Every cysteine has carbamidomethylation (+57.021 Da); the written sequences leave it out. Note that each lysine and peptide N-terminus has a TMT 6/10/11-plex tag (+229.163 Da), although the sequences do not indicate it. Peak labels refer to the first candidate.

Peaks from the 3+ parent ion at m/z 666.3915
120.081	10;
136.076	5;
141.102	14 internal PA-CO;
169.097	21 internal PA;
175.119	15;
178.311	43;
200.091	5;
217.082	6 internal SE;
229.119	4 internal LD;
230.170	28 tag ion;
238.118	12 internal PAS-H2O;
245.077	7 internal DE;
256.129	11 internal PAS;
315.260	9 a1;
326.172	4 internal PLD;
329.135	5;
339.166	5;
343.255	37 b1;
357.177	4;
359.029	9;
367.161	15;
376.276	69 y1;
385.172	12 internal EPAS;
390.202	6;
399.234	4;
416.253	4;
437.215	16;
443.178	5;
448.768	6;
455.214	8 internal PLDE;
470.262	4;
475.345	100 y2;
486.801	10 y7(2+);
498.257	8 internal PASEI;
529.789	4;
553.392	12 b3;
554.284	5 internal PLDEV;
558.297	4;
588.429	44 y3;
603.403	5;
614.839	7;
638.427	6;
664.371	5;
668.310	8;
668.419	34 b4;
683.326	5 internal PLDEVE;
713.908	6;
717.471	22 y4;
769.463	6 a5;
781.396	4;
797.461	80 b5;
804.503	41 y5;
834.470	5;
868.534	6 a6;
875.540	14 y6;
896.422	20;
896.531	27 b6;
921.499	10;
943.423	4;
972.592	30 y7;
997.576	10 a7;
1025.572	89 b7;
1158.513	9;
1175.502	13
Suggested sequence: IPLDEVEPASEIVK, probability 99%
Modified residues: only the fixed ones
Chemical formula: C85[13C]8H155N17[15N]2O28
Monoisotopic mass: 1996.1498 Da
Precursor error: +1.4 ppm
Backbone bonds with an ion: 12 of 13
Measured neutral mass: 1996.153 Da
Order taken from the database: P2-L3

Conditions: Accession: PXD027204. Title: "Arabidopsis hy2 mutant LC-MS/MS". The sample was taken from Arabidopsis thaliana. The study asks how the phytochromobilin synthase gene HY2 takes part in the salt stress response of Arabidopsis. Seedlings of wild type (Col-4) and the hy2 mutant were treated with 200 mM NaCl or water (mock) for 5 h. Proteins were compared by TMT6-labelled quantitative proteomics with peptide pre-fractionation. Digestion enzyme: trypsin. The fragmentation method was HCD, and the measurements were made on Orbitrap Fusion Lumos.